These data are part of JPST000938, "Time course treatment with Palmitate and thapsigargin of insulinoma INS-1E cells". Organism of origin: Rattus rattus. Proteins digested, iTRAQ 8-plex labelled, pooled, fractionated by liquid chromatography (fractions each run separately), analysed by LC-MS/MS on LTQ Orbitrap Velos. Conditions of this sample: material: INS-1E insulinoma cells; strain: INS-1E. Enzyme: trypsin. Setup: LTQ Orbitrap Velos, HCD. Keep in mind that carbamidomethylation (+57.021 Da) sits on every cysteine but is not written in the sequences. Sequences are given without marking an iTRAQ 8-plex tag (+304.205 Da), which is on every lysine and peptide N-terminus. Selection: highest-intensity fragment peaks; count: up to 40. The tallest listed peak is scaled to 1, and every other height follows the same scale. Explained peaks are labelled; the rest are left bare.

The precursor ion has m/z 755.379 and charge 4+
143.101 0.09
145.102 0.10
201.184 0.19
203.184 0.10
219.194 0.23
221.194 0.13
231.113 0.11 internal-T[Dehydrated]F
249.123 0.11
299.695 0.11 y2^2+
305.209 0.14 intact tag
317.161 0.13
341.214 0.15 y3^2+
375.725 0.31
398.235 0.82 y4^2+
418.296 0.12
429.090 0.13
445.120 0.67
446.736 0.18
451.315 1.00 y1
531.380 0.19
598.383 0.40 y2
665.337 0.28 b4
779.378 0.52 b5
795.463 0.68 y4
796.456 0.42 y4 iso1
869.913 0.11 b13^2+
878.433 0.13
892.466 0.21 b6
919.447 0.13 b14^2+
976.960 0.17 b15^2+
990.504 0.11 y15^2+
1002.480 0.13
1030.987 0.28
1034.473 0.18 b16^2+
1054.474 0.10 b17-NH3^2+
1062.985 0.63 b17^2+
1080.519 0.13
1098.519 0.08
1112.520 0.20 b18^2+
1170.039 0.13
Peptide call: GSTDNLM[Oxidation]DDIERAVDDGVNT[Dehydrated]FK 90%
Molecular formula: C113[13C]14H204N34[15N]2O46S | Explained intensity: 65% | Cleavages seen: 13 of 21 | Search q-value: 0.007 | From protein: T-complex protein 1 subunit theta (Cct8, D4ACB8) | Observed mass: 3017.487 Da